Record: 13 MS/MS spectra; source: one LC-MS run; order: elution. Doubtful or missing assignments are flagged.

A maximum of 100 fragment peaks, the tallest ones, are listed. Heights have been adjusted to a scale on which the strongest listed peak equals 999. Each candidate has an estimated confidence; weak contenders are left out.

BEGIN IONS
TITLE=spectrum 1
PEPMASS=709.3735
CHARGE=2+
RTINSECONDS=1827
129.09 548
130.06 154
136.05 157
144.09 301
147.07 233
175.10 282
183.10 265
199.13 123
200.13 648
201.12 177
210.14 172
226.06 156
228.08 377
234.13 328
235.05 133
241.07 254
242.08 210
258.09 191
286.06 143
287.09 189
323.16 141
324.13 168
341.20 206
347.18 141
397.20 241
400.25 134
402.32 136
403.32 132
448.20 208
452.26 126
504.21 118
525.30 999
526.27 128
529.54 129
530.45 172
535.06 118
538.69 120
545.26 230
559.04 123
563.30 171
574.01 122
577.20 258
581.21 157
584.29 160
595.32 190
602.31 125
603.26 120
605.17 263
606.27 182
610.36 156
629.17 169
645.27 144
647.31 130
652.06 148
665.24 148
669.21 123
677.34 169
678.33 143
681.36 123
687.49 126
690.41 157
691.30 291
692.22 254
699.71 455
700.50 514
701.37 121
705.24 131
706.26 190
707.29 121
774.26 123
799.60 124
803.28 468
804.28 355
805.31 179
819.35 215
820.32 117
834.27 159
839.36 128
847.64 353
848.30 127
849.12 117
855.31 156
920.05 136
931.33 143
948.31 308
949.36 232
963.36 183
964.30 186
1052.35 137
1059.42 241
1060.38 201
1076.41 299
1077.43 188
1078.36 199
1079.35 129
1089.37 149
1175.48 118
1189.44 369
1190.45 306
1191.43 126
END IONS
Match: QVIQENQETISK as its M+1 isotope - 0.99
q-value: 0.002 | Species: Exaiptasia diaphana | Order taken from the database: Q1-V2
Labelled peaks:
mz,ion
147.07,y_1
234.13,y_2
347.18,y_3
448.20,y_4
577.20,y_5
705.24,y_6
819.35,y_7
948.31,y_8
1076.41,y_9
1189.44,y_10
595.32,y_10(2+)
228.08,b_2
341.20,b_3
129.09,y_1-H2O
210.14,b_2-H2O
323.16,b_3-H2O
324.13,b_3-NH3
452.26,b_4-NH3
581.21,b_5-NH3
1052.35,b_9-H2O
200.13,a_2
699.71,precursor-H2O(2+)
820.32,y_7 isotope
949.36,y_8 isotope
1077.43,y_9 isotope
1190.45,y_10 isotope

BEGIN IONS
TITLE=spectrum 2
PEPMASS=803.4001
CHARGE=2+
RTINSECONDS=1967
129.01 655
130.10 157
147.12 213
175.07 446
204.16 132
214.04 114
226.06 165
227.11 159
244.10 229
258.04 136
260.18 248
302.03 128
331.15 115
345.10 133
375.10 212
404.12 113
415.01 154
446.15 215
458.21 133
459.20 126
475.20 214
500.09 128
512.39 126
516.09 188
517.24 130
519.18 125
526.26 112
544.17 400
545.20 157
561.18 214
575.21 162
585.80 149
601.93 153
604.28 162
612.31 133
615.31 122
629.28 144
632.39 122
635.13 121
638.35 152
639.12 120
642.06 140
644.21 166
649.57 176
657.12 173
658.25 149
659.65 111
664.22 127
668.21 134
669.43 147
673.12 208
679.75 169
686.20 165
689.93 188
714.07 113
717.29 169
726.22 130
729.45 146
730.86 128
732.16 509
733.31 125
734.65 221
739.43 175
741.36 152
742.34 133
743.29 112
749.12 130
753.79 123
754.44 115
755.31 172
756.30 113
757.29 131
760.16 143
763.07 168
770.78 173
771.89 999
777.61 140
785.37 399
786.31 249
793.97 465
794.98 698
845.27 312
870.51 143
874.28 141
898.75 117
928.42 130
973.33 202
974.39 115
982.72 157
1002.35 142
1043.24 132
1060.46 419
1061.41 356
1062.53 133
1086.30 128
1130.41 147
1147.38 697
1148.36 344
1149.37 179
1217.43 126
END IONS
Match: KDTLSSQLQEANDR as its M+1 isotope - 0.99
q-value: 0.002 | Species: Exaiptasia diaphana | Order taken from the database: K1-D2, Q9-E10, N12-D13
Labelled peaks:
mz,ion
175.07,y_1
404.12,y_3
475.20,y_4
732.16,y_6
845.27,y_7
973.33,y_8
1060.46,y_9
1147.38,y_10
244.10,b_2
345.10,b_3
458.21,b_4
632.39,b_6
760.16,b_7
226.06,b_2-H2O
615.31,b_6-NH3
604.28,y_5 or a_6
1130.41,b_10 or y_10-NH3
793.97,precursor-H2O(2+)
733.31,y_6 isotope
974.39,y_8 isotope
1061.41,y_9 isotope
1148.36,y_10 isotope

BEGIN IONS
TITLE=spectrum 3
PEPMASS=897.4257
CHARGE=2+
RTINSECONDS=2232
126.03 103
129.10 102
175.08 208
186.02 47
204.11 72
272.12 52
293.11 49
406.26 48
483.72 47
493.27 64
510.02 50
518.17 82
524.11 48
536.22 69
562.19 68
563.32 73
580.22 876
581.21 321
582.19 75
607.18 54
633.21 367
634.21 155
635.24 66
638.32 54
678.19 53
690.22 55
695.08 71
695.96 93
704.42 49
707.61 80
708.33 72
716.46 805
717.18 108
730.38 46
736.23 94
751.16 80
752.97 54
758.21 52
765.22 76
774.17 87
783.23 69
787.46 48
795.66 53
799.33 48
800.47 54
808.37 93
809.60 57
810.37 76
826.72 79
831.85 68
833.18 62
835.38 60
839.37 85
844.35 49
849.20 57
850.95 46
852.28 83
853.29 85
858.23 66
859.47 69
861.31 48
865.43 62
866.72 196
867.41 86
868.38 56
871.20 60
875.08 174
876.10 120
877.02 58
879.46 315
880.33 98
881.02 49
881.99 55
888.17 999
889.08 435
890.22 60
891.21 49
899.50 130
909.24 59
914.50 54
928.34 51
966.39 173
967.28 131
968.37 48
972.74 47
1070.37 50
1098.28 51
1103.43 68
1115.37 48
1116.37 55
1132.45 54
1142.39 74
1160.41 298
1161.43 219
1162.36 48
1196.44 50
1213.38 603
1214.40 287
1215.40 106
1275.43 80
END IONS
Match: VFDRDGHGTIDSGNFR as its M+1 isotope - 0.99
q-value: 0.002 | Species: Exaiptasia diaphana | Order taken from the database: V1-D3, G8-T9, I10-D11, G13-N14
Labelled peaks:
mz,ion
175.08,y_1
493.27,y_4
580.22,y_5
808.37,y_7
966.39,y_9
1103.43,y_10
1160.41,y_11
1275.43,y_12
716.46,y_13(2+)
518.17,b_4
633.21,b_5
690.22,b_6
1213.38,b_11
736.23,b_14(2+)
562.19,y_5-H2O
678.19,y_6-NH3
1142.39,y_11-H2O
810.37,b_7-NH3
1196.44,b_11-NH3
799.33,a_7
888.17,precursor-H2O(2+)
581.21,y_5 isotope
634.21,b_5 isotope
967.28,y_9 isotope
1161.43,y_11 isotope
1214.40,b_11 isotope

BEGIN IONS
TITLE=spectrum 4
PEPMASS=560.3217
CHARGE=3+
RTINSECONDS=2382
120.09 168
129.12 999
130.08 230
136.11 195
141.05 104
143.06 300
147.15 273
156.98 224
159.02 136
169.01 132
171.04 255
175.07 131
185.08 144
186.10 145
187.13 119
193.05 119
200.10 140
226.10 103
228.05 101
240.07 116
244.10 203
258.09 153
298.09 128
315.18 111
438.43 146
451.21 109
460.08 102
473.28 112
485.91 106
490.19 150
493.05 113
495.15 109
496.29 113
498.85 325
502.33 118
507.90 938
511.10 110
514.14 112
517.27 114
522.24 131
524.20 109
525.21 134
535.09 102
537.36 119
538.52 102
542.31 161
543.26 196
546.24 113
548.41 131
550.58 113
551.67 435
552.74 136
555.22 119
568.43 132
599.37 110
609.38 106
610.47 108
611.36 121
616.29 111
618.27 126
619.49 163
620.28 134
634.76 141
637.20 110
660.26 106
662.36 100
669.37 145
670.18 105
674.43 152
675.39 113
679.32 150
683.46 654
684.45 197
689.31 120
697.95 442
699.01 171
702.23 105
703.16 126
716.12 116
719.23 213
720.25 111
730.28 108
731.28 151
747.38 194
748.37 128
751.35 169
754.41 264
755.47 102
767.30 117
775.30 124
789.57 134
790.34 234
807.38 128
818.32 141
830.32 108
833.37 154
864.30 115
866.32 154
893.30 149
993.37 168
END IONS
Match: LAKPASYDTIKETIK as its M+1 isotope - 0.99
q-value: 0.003 | Species: Exaiptasia diaphana | Order taken from the database: L1-A2, P4-A5, Y7-I10, E12-I14
Labelled peaks:
mz,ion
147.15,y_1
490.19,y_4
618.27,y_5
599.37,y_10(2+)
683.46,y_12(2+)
747.38,y_13(2+)
498.85,y_13(3+)
185.08,b_2
568.43,b_6
129.12,y_1-H2O
731.28,b_7 or y_6
136.11,imm Y

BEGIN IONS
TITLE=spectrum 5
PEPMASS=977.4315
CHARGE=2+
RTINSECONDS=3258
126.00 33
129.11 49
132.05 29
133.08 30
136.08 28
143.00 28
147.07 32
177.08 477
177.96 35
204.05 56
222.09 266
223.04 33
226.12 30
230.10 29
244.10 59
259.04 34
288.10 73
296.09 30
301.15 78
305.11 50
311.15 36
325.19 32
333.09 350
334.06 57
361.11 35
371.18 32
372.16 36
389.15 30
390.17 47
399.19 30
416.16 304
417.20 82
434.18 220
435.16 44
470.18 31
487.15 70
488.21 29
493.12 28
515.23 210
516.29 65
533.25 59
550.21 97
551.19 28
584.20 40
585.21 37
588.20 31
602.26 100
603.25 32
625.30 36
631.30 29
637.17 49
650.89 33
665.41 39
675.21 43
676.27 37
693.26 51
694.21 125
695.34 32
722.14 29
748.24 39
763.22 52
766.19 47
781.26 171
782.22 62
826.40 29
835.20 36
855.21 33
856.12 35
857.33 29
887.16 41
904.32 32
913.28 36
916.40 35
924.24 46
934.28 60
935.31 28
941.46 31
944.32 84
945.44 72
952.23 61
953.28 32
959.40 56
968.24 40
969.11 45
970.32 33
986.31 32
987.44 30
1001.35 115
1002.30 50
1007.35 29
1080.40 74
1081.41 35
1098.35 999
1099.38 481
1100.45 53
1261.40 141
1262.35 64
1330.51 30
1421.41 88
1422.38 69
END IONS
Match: [Carbamidomethyl]-FQTVC[Carbamidomethyl]YPGYSGSGC[Carbamidomethyl]SVK - 0.65
Labelled peaks:
mz,ion
147.07,y_1
493.12,y_4
550.21,y_5
637.17,y_6
694.21,y_7
781.26,y_8
944.32,y_9
1001.35,y_10
1098.35,y_11
1261.40,y_12
1421.41,y_13
434.18,b_3
693.26,b_5
129.11,y_1-H2O
763.22,y_8-H2O
1080.40,y_11-H2O
416.16,b_3-H2O
515.23,b_4-H2O
675.21,b_5-H2O
177.08,a_1
305.11,a_2
333.09,y_3 or b_2
136.08,imm Y
417.20,b_3-H2O isotope
435.16,b_3 isotope
551.19,y_5 isotope
695.34,y_7 isotope
782.22,y_8 isotope
1002.30,y_10 isotope
1099.38,y_11 isotope
1262.35,y_12 isotope
1422.38,y_13 isotope

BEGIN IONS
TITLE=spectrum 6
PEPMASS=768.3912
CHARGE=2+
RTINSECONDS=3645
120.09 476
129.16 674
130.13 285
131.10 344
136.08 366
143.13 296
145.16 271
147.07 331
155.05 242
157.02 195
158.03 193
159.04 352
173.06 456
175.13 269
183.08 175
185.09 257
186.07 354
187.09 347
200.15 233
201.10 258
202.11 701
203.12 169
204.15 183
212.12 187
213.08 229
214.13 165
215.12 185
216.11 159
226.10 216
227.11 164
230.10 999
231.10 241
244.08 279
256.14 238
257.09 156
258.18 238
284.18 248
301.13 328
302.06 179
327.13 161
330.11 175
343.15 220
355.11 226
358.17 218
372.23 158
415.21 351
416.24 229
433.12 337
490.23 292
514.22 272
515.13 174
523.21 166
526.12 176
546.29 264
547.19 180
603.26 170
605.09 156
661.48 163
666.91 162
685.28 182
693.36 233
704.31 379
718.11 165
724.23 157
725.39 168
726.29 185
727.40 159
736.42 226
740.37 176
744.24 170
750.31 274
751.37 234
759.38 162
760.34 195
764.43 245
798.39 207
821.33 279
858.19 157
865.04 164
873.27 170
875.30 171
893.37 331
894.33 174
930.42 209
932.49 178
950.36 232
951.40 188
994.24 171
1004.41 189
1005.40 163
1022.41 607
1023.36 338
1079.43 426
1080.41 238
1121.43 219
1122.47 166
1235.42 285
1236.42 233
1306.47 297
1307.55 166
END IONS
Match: [Carbamidomethyl]-TAANVEEAFINTAK - 0.75
Labelled peaks:
mz,ion
147.07,y_1
433.12,y_4
546.29,y_5
693.36,y_6
764.43,y_7
893.37,y_8
1022.41,y_9
1121.43,y_10
1235.42,y_11
1306.47,y_12
159.04,b_1
230.10,b_2
301.13,b_3
415.21,b_4
514.22,b_5
201.10,y_2-NH3
1004.41,y_9-H2O
212.12,b_2-H2O
131.10,a_1
202.11,a_2
759.38,precursor-H2O(2+)
120.09,imm F
894.33,y_8 isotope
1023.36,y_9 isotope
1122.47,y_10 isotope
1236.42,y_11 isotope
1307.55,y_12 isotope

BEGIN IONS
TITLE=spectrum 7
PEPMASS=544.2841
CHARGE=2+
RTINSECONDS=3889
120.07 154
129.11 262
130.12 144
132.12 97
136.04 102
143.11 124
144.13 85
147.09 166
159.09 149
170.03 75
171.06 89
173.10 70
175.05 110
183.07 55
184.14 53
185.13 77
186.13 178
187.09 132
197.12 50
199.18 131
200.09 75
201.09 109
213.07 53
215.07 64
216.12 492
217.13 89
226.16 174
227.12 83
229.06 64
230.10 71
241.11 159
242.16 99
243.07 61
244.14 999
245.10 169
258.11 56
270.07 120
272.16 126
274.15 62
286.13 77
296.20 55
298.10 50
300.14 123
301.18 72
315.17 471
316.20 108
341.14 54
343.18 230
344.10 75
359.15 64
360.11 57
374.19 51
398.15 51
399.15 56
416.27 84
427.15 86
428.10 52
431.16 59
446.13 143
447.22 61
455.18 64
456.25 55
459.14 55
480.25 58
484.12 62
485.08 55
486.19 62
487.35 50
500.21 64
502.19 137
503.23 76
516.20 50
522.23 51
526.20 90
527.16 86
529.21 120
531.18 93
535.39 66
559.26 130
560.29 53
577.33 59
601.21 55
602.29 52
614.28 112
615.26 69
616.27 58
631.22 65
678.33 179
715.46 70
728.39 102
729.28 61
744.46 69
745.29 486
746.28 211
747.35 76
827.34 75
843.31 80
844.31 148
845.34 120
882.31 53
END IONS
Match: [Carbamidomethyl]-WVWISDPK - 0.65
Labelled peaks:
mz,ion
147.09,y_1
244.14,y_2
359.15,y_3
446.13,y_4
559.26,y_5
745.29,y_6
343.18,b_2
529.21,b_3
844.31,b_6
129.11,y_1-H2O
226.16,y_2-H2O
341.14,y_3-H2O
216.12,a_1
315.17,a_2
614.28,a_4
159.09,imm W
560.29,y_5 isotope
746.28,y_6 isotope

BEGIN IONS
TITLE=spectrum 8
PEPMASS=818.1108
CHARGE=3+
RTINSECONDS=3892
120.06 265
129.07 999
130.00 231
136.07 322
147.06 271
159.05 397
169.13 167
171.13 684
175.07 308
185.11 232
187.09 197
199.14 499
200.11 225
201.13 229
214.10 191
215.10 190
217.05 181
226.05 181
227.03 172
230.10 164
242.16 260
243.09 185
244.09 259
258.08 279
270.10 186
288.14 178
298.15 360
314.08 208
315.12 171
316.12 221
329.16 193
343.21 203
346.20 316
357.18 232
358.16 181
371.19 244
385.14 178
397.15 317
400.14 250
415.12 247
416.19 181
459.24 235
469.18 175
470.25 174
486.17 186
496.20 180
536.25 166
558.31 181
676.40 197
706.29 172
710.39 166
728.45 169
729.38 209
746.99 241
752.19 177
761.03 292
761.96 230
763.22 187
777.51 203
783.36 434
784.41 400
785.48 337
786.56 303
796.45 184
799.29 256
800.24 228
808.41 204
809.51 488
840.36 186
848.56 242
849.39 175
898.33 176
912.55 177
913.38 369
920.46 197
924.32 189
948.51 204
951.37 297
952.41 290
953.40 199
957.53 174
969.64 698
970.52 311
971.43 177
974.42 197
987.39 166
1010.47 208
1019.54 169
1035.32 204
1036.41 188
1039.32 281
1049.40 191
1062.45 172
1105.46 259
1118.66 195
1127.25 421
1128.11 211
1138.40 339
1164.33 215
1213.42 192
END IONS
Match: VVDTVIEQLQNGEKDPQVIAQK as its M+1 isotope - 0.98
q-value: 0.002 | Species: Exaiptasia diaphana | Order taken from the database: Q8-K14, P16-Q17, A20-Q21
Labelled peaks:
mz,ion
147.06,y_1
346.20,y_3
459.24,y_4
558.31,y_5
783.36,y_7
898.33,y_8
848.56,y_15(2+)
913.38,y_16(2+)
969.64,y_17(2+)
1127.25,y_20(2+)
199.14,b_2
314.08,b_3
415.12,b_4
777.51,b_14(2+)
129.07,y_1-H2O
329.16,y_3-NH3
397.15,b_4-H2O
171.13,a_2

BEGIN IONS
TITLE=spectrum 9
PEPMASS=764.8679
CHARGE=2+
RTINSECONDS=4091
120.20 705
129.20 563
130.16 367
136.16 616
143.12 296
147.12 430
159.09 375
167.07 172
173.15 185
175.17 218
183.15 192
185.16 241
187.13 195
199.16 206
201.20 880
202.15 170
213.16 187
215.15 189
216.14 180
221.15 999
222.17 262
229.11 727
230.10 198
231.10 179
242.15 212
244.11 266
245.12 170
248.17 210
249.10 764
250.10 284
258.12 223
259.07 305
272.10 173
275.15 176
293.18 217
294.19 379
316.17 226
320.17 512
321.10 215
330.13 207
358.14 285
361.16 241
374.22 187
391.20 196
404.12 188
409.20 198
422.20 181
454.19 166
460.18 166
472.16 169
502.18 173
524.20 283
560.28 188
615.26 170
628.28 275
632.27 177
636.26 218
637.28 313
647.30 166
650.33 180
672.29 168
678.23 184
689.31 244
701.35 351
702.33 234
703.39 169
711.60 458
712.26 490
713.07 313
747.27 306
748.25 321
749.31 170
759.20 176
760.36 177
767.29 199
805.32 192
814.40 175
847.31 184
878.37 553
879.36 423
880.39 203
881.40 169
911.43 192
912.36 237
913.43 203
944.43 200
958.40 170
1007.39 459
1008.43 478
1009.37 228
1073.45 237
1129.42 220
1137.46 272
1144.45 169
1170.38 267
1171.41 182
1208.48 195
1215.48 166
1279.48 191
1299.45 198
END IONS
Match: VEEYEIQIDDFK as its M+1 isotope - 0.99
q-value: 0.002 | Species: Exaiptasia diaphana | Order taken from the database: V1-E2, I6-Q7
Labelled peaks:
mz,ion
147.12,y_1
294.19,y_2
409.20,y_3
524.20,y_4
637.28,y_5
878.37,y_7
1007.39,y_8
1299.45,y_10
229.11,b_2
358.14,b_3
391.20,y_3-H2O
632.27,b_5-H2O
201.20,a_2
330.13,a_3
650.33,b_5 or y_10(2+)
120.20,imm F
136.16,imm Y

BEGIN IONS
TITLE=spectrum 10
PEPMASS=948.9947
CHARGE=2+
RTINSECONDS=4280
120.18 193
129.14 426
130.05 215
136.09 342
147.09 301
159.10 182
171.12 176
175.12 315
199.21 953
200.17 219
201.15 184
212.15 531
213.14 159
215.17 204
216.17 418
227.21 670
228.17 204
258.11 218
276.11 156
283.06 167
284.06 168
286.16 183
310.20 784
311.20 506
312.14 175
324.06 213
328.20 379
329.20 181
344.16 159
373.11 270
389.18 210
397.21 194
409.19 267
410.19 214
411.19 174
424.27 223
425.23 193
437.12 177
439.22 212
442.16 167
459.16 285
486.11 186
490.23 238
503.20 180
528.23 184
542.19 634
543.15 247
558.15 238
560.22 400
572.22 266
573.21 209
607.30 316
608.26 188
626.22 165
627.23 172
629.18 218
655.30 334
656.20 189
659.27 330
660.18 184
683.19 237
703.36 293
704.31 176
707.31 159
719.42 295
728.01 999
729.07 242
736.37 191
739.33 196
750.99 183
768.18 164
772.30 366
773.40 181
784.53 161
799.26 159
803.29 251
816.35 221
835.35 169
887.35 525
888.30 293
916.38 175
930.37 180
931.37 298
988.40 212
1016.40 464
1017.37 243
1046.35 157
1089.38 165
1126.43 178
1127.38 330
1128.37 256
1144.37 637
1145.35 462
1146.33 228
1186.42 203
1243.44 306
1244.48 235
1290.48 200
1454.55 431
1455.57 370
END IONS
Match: LITNPNVQEDLSYVYK as its M+1 isotope - 0.99
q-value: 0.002 | Species: Exaiptasia diaphana | Order taken from the database: P5-N6
Labelled peaks:
mz,ion
147.09,y_1
310.20,y_2
409.19,y_3
572.22,y_4
659.27,y_5
772.30,y_6
887.35,y_7
1016.40,y_8
1144.37,y_9
1243.44,y_10
1454.55,y_12
728.01,y_12(2+)
835.35,y_14(2+)
227.21,b_2
328.20,b_3
442.16,b_4
129.14,y_1-H2O
1126.43,y_9-H2O
424.27,b_4-H2O
199.21,a_2
136.09,imm Y
660.18,y_5 isotope
773.40,y_6 isotope
888.30,y_7 isotope
1017.37,y_8 isotope
1145.35,y_9 isotope
1244.48,y_10 isotope
1455.57,y_12 isotope

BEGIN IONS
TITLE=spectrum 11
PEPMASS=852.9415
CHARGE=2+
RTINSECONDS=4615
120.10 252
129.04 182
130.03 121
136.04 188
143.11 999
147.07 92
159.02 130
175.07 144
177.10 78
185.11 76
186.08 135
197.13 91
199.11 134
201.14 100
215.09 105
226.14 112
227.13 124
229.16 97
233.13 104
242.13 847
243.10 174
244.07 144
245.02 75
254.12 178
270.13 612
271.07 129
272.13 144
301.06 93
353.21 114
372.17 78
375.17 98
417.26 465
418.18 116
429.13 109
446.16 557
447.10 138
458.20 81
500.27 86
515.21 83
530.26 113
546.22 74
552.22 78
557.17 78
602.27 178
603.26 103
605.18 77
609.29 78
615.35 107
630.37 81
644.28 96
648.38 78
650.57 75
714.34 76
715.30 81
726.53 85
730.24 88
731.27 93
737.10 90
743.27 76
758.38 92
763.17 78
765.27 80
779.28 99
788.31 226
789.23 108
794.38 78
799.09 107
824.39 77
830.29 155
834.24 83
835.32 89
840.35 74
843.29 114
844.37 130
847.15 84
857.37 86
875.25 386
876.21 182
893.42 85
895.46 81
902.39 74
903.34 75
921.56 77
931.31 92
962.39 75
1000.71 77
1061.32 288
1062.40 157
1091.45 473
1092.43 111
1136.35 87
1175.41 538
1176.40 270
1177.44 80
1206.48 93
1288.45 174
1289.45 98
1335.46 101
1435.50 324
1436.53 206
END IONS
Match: [Carbamidomethyl]-IVFINWSGEGVPSSR - 0.70
Labelled peaks:
mz,ion
175.07,y_1
446.16,y_4
602.27,y_6
731.27,y_7
788.31,y_8
875.25,y_9
1061.32,y_10
1175.41,y_11
1288.45,y_12
1435.50,y_13
270.13,b_2
417.26,b_3
530.26,b_4
644.28,b_5
830.29,b_6
714.34,y_7-NH3
143.11,a_1
242.13,a_2
429.13,y_4-NH3 or y_9-H2O(2+)
120.10,imm F
159.02,imm W
418.18,b_3 isotope
447.10,y_4 isotope
789.23,y_8 isotope
876.21,y_9 isotope
1062.40,y_10 isotope
1176.40,y_11 isotope
1289.45,y_12 isotope
1436.53,y_13 isotope

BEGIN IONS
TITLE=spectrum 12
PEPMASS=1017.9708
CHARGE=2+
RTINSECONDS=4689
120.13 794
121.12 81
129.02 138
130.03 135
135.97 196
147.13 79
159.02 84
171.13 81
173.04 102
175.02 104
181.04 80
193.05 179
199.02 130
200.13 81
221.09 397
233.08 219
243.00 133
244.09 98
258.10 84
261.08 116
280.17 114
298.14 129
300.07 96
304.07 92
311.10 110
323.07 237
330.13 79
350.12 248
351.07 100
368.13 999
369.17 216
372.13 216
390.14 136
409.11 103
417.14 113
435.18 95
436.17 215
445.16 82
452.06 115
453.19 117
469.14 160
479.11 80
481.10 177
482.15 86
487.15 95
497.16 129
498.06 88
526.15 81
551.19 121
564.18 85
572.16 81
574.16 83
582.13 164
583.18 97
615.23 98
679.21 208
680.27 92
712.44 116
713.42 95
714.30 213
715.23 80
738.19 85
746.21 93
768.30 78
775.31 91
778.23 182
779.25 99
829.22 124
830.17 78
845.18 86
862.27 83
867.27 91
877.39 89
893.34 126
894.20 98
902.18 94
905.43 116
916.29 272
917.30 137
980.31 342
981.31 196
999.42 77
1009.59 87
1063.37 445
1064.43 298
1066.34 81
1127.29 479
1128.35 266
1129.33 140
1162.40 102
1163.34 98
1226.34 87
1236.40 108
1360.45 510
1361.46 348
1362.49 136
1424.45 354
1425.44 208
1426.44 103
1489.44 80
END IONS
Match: GYFIEPTVFSDVQDNM[Oxidation]R as its M+1 isotope - 0.99
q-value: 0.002 | Order taken from the database: G1-Y2, P6-T7, N15-M16
Labelled peaks:
mz,ion
175.02,y_1
436.17,y_3
551.19,y_4
679.21,y_5
778.23,y_6
893.34,y_7
980.31,y_8
1127.29,y_9
564.18,y_9(2+)
1226.34,y_10
1424.45,y_12
221.09,b_2
368.13,b_3
481.10,b_4
304.07,y_2-H2O
768.30,y_13-H2O(2+)
350.12,b_3-H2O
193.05,a_2
453.19,a_4
582.13,a_5
120.13,imm F
135.97,imm Y
369.17,b_3 isotope
680.27,y_5 isotope
779.25,y_6 isotope
981.31,y_8 isotope
1128.35,y_9 isotope
1425.44,y_12 isotope

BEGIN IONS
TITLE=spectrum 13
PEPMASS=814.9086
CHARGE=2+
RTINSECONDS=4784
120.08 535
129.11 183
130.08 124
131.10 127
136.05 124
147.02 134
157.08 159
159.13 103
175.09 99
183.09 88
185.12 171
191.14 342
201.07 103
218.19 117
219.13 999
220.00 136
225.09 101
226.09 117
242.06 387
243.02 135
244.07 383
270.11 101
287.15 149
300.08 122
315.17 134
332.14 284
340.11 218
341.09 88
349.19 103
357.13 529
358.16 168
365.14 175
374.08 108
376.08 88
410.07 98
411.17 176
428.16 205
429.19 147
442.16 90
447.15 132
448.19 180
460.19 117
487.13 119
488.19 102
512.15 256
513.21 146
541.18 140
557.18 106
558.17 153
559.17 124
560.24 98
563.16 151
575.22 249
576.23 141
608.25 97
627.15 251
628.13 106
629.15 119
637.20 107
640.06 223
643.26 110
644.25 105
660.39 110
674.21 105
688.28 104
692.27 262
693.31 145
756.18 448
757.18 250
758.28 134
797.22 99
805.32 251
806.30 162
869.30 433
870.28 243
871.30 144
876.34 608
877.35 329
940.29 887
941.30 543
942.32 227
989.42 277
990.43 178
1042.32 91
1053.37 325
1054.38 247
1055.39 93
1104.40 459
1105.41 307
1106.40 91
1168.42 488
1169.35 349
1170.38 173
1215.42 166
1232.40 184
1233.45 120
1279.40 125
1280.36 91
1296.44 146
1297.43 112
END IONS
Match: FAIQDIAIEDM[Oxidation]FAK as its M+1 isotope - 0.99
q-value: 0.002 | Species: Exaiptasia diaphana | Order taken from the database: F1-A2
Labelled peaks:
mz,ion
147.02,y_1
218.19,y_2
365.14,y_3
512.15,y_4
627.15,y_5
756.18,y_6
869.30,y_7
940.29,y_8
1053.37,y_9
1168.42,y_10
1296.44,y_11
219.13,b_2
332.14,b_3
460.19,b_4
575.22,b_5
688.28,b_6
442.16,b_4-H2O
557.18,b_5-H2O
558.17,b_5-NH3
191.14,a_2
201.07,b_2-H2O or y_2-NH3
805.32,precursor-H2O(2+)
628.13,y_5 isotope
757.18,y_6 isotope
870.28,y_7 isotope
941.30,y_8 isotope
1054.38,y_9 isotope
1169.35,y_10 isotope
1297.43,y_11 isotope

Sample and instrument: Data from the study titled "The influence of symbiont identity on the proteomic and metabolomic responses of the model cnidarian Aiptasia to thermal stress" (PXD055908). This one is from Exaiptasia diaphana. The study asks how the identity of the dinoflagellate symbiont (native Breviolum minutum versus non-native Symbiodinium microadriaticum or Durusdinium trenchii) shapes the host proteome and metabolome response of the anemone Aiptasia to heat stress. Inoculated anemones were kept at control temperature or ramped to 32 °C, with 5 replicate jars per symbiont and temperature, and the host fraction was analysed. Sample details: material: host tissue fraction (symbionts removed). The protein sample was treated with trypsin for digestion. Fragmentation by HCD; spectra measured on Orbitrap Fusion Lumos. MS2 resolution: low (0.5 m/z tolerance).